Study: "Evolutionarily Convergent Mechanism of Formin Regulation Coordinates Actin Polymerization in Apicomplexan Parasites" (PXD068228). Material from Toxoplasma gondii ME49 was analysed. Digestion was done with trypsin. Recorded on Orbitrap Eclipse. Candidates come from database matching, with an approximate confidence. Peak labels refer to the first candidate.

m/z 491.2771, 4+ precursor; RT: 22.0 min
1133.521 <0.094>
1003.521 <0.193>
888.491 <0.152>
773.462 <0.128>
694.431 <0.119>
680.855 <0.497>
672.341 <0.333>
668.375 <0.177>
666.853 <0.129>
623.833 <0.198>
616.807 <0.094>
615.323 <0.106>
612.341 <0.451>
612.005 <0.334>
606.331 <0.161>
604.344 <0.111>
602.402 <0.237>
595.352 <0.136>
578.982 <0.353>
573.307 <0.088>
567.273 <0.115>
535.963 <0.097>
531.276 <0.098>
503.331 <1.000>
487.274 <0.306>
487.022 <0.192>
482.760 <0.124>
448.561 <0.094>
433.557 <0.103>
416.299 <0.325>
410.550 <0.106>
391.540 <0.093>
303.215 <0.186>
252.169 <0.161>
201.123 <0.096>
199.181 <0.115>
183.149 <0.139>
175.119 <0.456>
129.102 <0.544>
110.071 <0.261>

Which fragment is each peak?
503.331 → y4
680.855 → b12^2+
175.119 → y1
612.341 → y16^3+ isotope
578.982 → y15^3+
612.005 → y16^3+
672.341 → b12-NH3^2+
416.299 → y3
487.274 → prec-NH3^4+ isotope
110.071 → immonium H
602.402 → y5
623.833 → b11^2+
1003.521 → y9
487.022 → prec-NH3^4+
303.215 → y2
252.169 → y4^2+
888.491 → y8
666.853 → y12-H2O^2+
773.462 → y7
615.323 → b11-NH3^2+
535.963 → y14^3+
201.123 → int(SL)

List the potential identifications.
KVEVRPLHDDGNVSLKR
Confidence: secure, 99%
Close rivals: none